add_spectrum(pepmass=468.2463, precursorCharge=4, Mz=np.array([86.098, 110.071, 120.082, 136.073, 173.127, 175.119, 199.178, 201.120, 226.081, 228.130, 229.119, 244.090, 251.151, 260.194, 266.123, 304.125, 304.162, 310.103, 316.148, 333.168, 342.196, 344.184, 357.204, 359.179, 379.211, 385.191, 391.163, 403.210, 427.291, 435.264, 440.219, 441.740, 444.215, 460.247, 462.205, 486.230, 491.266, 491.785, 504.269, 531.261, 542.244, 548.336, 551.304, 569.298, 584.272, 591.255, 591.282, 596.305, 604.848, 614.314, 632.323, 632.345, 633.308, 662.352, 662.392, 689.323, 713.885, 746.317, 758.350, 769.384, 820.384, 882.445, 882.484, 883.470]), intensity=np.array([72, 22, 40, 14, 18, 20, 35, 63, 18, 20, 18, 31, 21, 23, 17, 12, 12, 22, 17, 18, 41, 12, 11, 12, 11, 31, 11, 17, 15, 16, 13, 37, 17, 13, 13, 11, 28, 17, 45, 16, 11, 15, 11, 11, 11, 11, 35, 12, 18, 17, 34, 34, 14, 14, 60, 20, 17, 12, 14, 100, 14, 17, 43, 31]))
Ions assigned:
y1	175.119
y2	304.162
y4	504.269
y5	632.345
y6	769.384
y7	882.484
y7 2+	441.740
y10 2+	604.848
y12 2+	713.885
b2	201.120
b3	316.148
b4	444.215
b5	591.282
y5-H2O	614.314
y15-NH3 2+	883.470
b7-H2O	758.350
a2	173.127
ID internal	229.119
LH internal	251.151
HQ internal	266.123
LHQ internal	379.211
DQF internal	391.163
imm(L/I)	86.098
imm(H)	110.071
imm(F)	120.082
Possible peptides:
* SIDQFANLVLHQTVER	confident
Formula: C82H132N24O26; Mass error: -9.8 ppm; Explained intensity: 51%; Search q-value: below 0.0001; Observed mass: 1868.956 Da; Stretches of unproven order: S1-I2, N7-V9, T13-V14

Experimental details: The sample was prepared from Homo sapiens. Tryptic digest of 4 µg cell lysate injected directly onto a 2 m, 100 µm i.d. monolithic silica C18 capillary column; 8 h gradient at 500 nL/min; TripleTOF 5600. Recorded for this sample: strain: 201B7 induced pluripotent stem cell line (passage 32); material: cell lysate tryptic digest. Digestion of the proteins employed trypsin. Tandem mass spectra were obtained on TripleTOF 5600.